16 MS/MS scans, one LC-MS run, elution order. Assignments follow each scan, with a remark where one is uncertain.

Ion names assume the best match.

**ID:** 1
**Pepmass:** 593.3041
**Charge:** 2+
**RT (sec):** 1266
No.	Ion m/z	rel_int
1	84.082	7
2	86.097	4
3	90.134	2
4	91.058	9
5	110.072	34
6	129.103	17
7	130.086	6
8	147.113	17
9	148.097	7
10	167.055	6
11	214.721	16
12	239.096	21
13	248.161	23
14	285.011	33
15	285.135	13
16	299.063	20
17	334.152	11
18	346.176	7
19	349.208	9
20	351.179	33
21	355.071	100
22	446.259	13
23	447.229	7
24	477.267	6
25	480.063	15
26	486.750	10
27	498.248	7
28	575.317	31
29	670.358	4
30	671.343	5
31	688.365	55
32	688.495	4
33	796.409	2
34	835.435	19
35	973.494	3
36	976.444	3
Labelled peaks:
147.113: y1
248.161: y2
477.267: y4
688.365: y6
835.435: y7
486.750: y8++
351.179: b3
498.248: b4
129.103: y1-H2O
130.086: y1-NH3
670.358: y6-H2O
671.343: y6-NH3
334.152: b3-NH3
84.082: imm K-NH3
110.072: imm H
Assignment: VNHFPNTQTK (confidence 99%)
Precursor mass error: -0.1 ppm; Order not fixed by the main ion series: V1-N2, P5-N6, T7-Q8

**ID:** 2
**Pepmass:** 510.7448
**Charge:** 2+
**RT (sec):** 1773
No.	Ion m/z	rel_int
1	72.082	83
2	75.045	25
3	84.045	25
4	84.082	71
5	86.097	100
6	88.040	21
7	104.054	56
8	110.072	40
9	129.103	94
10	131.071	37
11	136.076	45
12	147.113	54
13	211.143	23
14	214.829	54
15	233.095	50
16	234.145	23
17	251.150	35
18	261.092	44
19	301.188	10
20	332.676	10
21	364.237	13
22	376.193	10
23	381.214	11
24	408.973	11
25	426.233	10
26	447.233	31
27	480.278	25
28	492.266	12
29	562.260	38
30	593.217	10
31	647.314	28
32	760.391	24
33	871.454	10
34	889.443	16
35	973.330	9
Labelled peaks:
147.113: y1
234.145: y2
381.214: y3
647.314: y5
889.443: y7
261.092: b2
129.103: y1-H2O
233.095: a2
84.045: imm E-H2O
84.082: imm K-NH3
86.097: imm L/I
104.054: imm M
110.072: imm H
Assignment: MEIHEFSK (confidence 99%)
Precursor mass error: +0.4 ppm; Order not fixed by the main ion series: H4-E5

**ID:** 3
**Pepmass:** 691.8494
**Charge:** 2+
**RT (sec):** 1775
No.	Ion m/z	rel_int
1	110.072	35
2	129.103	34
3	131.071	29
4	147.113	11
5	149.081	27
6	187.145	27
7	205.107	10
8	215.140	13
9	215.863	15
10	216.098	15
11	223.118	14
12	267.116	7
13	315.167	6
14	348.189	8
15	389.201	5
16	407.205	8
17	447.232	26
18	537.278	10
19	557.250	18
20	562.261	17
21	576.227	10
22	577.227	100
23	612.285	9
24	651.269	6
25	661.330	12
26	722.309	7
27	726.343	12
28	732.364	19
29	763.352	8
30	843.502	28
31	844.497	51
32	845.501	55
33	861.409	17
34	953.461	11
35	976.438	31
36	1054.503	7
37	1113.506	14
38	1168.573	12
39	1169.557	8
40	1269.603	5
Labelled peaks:
147.113: y1
348.189: y3
726.343: y6
953.461: y8
1054.503: y9
1168.573: y10
1269.603: y11
215.140: b2
129.103: y1-H2O
187.145: a2
Assignment: ITNTNINTYSNK (confidence 90%)
Precursor mass error: +0.4 ppm; Order not fixed by the main ion series: N5-I6, N7-Y9, S10-N11

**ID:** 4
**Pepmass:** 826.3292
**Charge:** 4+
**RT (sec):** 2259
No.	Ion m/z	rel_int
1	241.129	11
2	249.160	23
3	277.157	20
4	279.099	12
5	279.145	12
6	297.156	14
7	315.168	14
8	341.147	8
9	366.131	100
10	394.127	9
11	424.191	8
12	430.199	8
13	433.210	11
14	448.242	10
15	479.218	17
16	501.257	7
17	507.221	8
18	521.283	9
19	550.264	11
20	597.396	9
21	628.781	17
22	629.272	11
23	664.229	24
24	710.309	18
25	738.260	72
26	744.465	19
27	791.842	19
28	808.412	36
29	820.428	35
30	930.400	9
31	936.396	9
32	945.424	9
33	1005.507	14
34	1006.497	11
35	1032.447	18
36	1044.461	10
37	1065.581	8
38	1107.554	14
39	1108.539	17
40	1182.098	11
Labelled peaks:
550.264: y5
945.424: y9
1032.447: y10
628.781: y12++
710.309: y13++
791.842: y14++
930.400: y16++
366.131: b3
479.218: b4
394.127: int. YDD
Assignment: SDYLYDDDNNNNNYYYSHSSNGHNSSSR (confidence 90%)
Precursor mass error: +1.1 ppm; Order not fixed by the main ion series: S1-Y3, Y5-N12, N13-Y14, S17-H18, S20-H23, N24-R28

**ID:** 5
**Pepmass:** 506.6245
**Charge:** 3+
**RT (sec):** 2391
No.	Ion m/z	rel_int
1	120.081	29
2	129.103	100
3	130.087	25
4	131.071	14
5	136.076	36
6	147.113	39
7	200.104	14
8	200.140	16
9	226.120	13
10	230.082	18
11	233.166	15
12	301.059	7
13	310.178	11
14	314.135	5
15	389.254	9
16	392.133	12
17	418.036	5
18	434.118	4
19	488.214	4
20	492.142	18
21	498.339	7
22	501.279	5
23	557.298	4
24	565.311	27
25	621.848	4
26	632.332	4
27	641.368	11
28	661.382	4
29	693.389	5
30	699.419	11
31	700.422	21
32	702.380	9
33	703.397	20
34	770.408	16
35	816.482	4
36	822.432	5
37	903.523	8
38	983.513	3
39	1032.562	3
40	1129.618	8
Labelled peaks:
147.113: y1
703.397: y6
816.482: y7
903.523: y8
1032.562: y9
389.254: b3
702.380: b6
1129.618: b10
565.311: b10++
621.848: b11++
129.103: y1-H2O
130.087: y1-NH3
314.135: int. PES
120.081: imm F
Assignment: KFIPESIGKEIEK (confidence 99%)
Precursor mass error: +1.0 ppm; Order not fixed by the main ion series: K1-I3, G8-E10

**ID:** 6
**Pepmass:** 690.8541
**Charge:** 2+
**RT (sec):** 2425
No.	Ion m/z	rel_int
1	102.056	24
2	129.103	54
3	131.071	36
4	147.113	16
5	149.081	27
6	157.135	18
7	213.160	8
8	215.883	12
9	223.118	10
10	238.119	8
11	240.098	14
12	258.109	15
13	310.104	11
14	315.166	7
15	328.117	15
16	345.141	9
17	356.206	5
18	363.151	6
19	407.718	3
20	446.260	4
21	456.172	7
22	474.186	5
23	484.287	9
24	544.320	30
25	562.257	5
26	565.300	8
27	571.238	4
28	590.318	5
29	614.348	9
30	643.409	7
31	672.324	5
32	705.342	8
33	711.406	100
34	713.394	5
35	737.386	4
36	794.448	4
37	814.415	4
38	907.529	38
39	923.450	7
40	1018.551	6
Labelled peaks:
147.113: y1
614.348: y5
711.406: y6
356.206: y6++
907.529: y8
474.186: b4
571.238: b5
129.103: y1-H2O
328.117: b3-H2O
456.172: b4-H2O
102.056: a1
240.098: int. EQ-H2O
258.109: int. EQ
345.141: int. SEQ
565.300: int. PPQLE
Assignment: ESEQPVPPQLEK (confidence 90%)
Precursor mass error: +0.3 ppm; Order not fixed by the main ion series: E1-Q4, P8-E11

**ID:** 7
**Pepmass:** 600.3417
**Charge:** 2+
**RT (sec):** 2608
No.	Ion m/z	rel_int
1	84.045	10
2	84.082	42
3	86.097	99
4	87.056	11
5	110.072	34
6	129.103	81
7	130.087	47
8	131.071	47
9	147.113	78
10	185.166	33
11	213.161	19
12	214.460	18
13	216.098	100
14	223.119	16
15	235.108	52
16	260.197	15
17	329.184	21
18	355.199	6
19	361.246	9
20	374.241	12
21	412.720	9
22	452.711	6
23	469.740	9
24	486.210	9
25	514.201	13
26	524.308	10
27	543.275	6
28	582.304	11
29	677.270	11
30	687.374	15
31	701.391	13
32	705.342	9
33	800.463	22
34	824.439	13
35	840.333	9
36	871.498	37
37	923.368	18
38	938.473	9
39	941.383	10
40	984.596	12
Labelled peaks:
147.113: y1
374.241: y3
701.391: y6
800.463: y7
871.498: y8
984.596: y9
216.098: b2
329.184: b3
129.103: y1-H2O
130.087: y1-NH3
185.166: int. VL-CO
213.161: int. VL
84.082: imm K-NH3
86.097: imm L/I
87.056: imm N
Assignment: TNIAVNNVLNK (confidence 95%)
Precursor mass error: +1.6 ppm; Order not fixed by the main ion series: T1-N2, N6-V8, L9-N10

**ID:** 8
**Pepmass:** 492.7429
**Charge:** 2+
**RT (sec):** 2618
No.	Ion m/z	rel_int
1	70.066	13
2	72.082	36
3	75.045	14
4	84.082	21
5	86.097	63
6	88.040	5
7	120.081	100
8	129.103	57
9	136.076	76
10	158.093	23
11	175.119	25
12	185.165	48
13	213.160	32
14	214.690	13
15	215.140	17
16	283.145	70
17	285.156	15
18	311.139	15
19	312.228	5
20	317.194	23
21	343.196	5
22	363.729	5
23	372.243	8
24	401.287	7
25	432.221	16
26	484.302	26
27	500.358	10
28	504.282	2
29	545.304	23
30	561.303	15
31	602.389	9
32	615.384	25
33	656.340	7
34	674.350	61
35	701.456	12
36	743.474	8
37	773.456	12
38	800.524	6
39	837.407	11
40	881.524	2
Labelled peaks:
175.119: y1
317.194: y3
432.221: y4
545.304: y5
674.350: y6
837.407: y7
311.139: b2
158.093: y1-NH3
656.340: y6-H2O
283.145: a2
86.097: imm L/I
88.040: imm D
120.081: imm F
136.076: imm Y
Assignment: FYEIDAAR (confidence 99%)
Precursor mass error: +0.0 ppm; Order not fixed by the main ion series: none

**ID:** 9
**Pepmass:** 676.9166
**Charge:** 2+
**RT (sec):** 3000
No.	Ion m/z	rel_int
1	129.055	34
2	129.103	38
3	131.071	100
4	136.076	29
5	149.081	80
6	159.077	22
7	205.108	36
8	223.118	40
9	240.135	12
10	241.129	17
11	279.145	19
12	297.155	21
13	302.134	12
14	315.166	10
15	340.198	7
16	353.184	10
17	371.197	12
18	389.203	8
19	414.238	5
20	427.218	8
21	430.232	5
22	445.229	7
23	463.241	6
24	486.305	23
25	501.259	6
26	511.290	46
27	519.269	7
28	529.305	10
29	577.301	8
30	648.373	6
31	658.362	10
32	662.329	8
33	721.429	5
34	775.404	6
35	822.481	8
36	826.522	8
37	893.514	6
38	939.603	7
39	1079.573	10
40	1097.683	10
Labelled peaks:
486.305: y4
826.522: y7
939.603: y8
1097.683: y10
414.238: b5
129.103: y1-H2O
Assignment: AAISALNILPNKK (confidence 90%)
Precursor mass error: -0.1 ppm; Order not fixed by the main ion series: A1-I3, S4-A5, N7-L9, P10-K13

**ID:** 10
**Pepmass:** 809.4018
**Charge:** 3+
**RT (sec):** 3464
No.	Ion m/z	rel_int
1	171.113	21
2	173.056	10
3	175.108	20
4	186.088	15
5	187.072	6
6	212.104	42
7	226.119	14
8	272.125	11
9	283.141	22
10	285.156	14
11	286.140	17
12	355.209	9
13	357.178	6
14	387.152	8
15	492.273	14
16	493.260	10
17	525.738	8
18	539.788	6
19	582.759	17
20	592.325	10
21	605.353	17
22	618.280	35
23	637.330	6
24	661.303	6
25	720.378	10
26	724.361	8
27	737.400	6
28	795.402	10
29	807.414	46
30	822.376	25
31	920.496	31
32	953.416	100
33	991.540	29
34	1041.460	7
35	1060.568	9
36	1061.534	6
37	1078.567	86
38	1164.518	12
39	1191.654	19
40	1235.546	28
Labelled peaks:
991.540: y8
1078.567: y9
539.788: y9++
1191.654: y10
1060.568: y9-H2O
357.178: int. ELN
Assignment: FLEELNNM[Oxidation]NNISFDIINEIK (confidence 60%)

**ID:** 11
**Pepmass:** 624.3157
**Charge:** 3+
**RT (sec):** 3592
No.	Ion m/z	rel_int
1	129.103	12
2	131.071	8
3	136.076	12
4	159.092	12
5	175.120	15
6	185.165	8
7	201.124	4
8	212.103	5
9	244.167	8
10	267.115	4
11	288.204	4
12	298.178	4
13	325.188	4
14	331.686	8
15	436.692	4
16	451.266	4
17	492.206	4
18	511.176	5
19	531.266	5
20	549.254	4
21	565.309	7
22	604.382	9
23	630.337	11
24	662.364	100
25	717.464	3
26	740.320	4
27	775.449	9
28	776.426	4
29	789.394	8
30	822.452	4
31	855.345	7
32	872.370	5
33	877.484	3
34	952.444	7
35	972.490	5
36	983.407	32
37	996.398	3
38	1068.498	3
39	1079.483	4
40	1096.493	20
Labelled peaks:
175.120: y1
451.266: y3
565.309: y4
662.364: y5
331.686: y5++
775.449: y6
740.320: b7
855.345: b8
983.407: b9
492.206: b9++
1096.493: b10
1068.498: a10
201.124: int. LS
212.103: int. PN
325.188: int. IPN
511.176: int. HEED
136.076: imm Y
Assignment: SGLSHEEDQLIPNLYR (confidence 99%)
Precursor mass error: +1.7 ppm; Order not fixed by the main ion series: S1-E7, L14-Y15

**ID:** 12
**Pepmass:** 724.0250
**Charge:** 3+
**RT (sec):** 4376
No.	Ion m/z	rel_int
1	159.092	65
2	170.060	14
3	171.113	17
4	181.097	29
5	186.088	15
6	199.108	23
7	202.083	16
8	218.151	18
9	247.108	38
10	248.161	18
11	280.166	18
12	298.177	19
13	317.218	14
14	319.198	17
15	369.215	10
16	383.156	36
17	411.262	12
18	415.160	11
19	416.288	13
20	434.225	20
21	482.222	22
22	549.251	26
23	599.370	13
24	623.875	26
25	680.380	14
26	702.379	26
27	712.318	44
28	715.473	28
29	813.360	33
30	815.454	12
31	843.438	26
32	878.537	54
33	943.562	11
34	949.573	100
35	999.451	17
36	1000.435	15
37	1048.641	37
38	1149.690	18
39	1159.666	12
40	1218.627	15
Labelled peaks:
680.380: y6
843.438: y7
1218.627: y10
Assignment: YNNLNAYVDFIYGANKYK (confidence 60%)

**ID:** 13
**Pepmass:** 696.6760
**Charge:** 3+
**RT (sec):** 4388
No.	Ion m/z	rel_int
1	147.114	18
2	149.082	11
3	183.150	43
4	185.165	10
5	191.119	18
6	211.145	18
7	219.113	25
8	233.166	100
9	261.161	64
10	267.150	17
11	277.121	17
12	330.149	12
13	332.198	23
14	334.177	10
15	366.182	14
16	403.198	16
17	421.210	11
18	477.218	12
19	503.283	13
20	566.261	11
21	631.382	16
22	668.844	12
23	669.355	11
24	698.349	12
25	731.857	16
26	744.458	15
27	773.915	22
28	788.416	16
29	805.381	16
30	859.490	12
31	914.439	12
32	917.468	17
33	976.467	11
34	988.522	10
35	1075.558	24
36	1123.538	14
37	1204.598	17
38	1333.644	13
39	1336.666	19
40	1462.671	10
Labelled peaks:
147.114: y1
503.283: y4
631.382: y5
744.458: y6
859.490: y7
988.522: y8
1075.558: y9
1204.598: y10
1333.644: y11
1462.671: y12
731.857: y12++
805.381: y13++
914.439: y15++
261.161: b2
332.198: b3
233.166: a2
191.119: int. FA-CO
219.113: int. FA
277.121: int. FE
366.182: int. FAF
Assignment: LFAFFEEESEDIKEQVK (confidence 99%)
Precursor mass error: -1.8 ppm; Order not fixed by the main ion series: L1-F2, E14-V16

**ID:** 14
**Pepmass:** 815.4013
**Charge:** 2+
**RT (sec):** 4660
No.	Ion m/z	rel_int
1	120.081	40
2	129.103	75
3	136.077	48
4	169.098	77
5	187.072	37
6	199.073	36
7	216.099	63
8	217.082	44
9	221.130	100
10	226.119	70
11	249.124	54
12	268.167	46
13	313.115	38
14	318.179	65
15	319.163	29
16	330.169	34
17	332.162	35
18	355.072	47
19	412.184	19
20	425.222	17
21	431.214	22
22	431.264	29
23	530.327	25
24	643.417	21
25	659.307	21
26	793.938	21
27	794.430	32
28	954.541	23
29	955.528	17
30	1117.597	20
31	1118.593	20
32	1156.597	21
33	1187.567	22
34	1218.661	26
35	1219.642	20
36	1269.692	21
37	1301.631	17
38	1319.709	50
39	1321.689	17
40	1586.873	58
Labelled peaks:
659.307: y5
1187.567: y10
1301.631: y11
216.099: b2
129.103: y1-H2O
199.073: b2-NH3
425.222: b4-H2O
120.081: imm F
136.077: imm Y
Assignment: TNLNGMNLIDFYSK (confidence 90%)
Precursor mass error: +0.7 ppm; Order not fixed by the main ion series: T1-N2, G5-I9, D10-K14

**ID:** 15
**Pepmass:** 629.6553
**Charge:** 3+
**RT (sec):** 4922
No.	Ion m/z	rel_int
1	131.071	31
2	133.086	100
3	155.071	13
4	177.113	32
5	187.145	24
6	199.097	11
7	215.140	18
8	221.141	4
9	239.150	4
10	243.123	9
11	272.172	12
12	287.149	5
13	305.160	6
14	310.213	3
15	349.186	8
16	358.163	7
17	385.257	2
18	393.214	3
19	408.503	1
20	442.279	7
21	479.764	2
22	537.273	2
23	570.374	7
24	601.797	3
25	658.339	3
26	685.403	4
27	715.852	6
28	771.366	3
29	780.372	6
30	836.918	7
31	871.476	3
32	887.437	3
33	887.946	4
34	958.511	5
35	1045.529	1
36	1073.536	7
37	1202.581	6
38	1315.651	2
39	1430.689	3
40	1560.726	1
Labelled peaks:
272.172: y2
385.257: y3
442.279: y4
570.374: y5
685.403: y6
871.476: y7
958.511: y8
479.764: y8++
1073.536: y9
537.273: y9++
601.797: y10++
1315.651: y11
658.339: y11++
1430.689: y12
715.852: y12++
780.372: y13++
836.918: y14++
887.437: y15++
215.140: b2
771.366: y13-H2O++
310.213: b3-H2O
187.145: a2
358.163: int. LED
887.946: y15++ M+1
Assignment: ITLEDLEDSWDKGIPR (confidence 99%)
Precursor mass error: +1.0 ppm; Order not fixed by the main ion series: P15-R16

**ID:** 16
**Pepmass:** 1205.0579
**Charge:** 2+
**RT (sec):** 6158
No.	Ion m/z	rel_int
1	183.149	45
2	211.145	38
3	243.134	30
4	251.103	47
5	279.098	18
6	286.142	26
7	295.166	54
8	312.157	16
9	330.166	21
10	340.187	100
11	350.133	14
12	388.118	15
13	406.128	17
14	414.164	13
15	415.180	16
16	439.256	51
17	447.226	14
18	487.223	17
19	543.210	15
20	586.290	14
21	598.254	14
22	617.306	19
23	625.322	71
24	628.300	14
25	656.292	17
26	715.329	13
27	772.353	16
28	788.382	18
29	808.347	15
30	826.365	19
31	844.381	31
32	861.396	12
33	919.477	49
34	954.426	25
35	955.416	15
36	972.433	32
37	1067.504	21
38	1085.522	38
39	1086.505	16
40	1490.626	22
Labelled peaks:
295.166: y2
919.477: y8
243.134: b2
330.166: b3
656.292: b5
844.381: b7
972.433: b8
1085.522: b9
1490.626: b12
312.157: b3-H2O
826.365: b7-H2O
954.426: b8-H2O
955.416: b8-NH3
1067.504: b9-H2O
628.300: a5
286.142: int. VAD
340.187: int. PLE
350.133: int. ADY
388.118: int. EEM[Oxidation]-H2O
406.128: int. EEM[Oxidation]
414.164: int. SYY
415.180: int. EVAD
439.256: int. PLEV
487.223: int. EM[Oxidation]PL
543.210: int. ESYY
625.322: int. PLEVAD
Assignment: IESYYSTQIEEM[Oxidation]PLEVADYL (confidence 90%)
Precursor mass error: +1.3 ppm; Order not fixed by the main ion series: I1-E2, S6-T7, E10-M12, P13-D18, Y19-L20

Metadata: Sample organism: Plasmodium falciparum 3D7. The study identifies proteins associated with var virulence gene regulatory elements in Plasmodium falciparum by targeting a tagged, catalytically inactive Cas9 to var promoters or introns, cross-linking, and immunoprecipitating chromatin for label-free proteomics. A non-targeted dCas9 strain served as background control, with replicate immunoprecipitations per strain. Proteolytic enzyme: trypsin. MS instrument: Q Exactive HF-X | fragmentation: HCD.